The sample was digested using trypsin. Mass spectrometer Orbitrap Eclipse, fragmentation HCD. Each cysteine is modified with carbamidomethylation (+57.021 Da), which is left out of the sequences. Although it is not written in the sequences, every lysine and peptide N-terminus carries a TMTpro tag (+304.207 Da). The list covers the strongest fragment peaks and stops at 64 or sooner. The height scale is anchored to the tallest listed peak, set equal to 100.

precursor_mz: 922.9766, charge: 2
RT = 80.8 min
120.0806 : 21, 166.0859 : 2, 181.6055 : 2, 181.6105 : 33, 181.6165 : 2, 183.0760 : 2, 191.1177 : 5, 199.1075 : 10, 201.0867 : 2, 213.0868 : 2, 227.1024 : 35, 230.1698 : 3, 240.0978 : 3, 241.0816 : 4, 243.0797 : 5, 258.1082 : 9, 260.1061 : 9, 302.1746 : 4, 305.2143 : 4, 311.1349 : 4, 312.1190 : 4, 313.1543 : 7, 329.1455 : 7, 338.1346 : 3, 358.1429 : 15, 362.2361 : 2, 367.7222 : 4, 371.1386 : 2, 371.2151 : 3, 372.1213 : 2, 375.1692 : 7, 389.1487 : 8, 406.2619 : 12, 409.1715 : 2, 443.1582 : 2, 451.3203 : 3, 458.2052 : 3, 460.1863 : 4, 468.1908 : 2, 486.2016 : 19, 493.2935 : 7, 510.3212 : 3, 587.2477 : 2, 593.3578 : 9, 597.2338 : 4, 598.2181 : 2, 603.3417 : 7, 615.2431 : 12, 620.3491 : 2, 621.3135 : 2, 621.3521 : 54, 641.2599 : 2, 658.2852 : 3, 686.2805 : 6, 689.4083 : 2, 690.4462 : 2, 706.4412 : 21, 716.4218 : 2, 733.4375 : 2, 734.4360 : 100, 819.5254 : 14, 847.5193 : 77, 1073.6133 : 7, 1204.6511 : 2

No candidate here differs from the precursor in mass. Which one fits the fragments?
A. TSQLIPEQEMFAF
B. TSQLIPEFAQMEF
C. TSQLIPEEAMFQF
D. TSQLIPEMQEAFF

TSQLIPEMQEAFF, choice D.

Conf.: 0.99
Marked peaks:
166.09,y1
313.15,y2
406.26,b1
493.29,b2
621.35,b3
734.44,b4
847.52,b5
1073.61,b7
1204.65,b8
603.34,b3-H2O
716.42,b4-H2O
593.36,a3
706.44,a4
819.53,a5
183.08,internal EA-H2O
199.11,internal PE-CO
201.09,internal EA
227.10,internal PE
240.10,internal QE-H2O
258.11,internal QE
260.11,internal MQ
311.13,internal QEA-H2O
329.15,internal QEA
358.14,internal PEM
371.14,internal EMQ-H2O
389.15,internal EMQ
460.19,internal MQEA
486.20,internal PEMQ
615.24,internal PEMQE
686.28,internal PEMQEA
120.08,immonium F
305.21,cleaved tag